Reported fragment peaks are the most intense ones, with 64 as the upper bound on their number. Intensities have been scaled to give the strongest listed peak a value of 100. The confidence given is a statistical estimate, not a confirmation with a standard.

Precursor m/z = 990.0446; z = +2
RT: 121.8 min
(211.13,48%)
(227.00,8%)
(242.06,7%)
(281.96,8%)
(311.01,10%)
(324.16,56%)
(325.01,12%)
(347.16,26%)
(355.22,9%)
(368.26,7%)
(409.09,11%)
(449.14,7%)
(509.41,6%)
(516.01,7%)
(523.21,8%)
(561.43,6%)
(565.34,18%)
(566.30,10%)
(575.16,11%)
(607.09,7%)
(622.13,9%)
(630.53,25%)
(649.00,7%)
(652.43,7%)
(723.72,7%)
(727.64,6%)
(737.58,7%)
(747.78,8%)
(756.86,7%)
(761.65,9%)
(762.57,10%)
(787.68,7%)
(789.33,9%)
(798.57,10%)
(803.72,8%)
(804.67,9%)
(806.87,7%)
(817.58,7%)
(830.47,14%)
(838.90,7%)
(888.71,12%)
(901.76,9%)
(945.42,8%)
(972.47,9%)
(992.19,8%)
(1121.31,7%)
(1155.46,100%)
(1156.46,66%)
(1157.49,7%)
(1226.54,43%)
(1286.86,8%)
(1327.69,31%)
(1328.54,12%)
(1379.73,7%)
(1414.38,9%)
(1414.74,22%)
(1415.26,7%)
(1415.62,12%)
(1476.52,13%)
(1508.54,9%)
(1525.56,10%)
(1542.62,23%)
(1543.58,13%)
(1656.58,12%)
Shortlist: {"PLILQSTAPLSPADLDTAR": "99%"}
Modifications: none | Monoisotopic mass: 1978.0735 Da | Precursor mass error: +0.6 ppm | Explained intensity: 55% | Bond coverage: 10 of 18 | Protein's organism: Cupriavidus necator | Observed mass: 1978.075 Da | Residues the ladder does not order: P1-L2, P9-L10, S11-D14, L15-D16, T17-R19
Labelled peaks: {"211.13": "b2", "324.16": "b3", "347.16": "y3", "409.09": "a4", "565.34": "b5", "575.16": "y5", "652.43": "b6", "945.42": "y9", "1155.46": "y11", "1156.46": "y11 M+1", "1226.54": "y12", "1327.69": "y13", "1328.54": "y13 M+1", "1414.74": "y14", "1525.56": "y15-17", "1542.62": "y15", "1543.58": "y15 M+1"}

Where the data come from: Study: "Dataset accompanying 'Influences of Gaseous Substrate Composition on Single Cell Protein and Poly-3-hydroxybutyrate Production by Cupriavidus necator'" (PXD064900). This one is from Cupriavidus necator H16. enzyme=trypsin. The peptides were measured on Orbitrap Fusion Lumos. Fragments were measured at unit resolution, so match them within 0.5 m/z.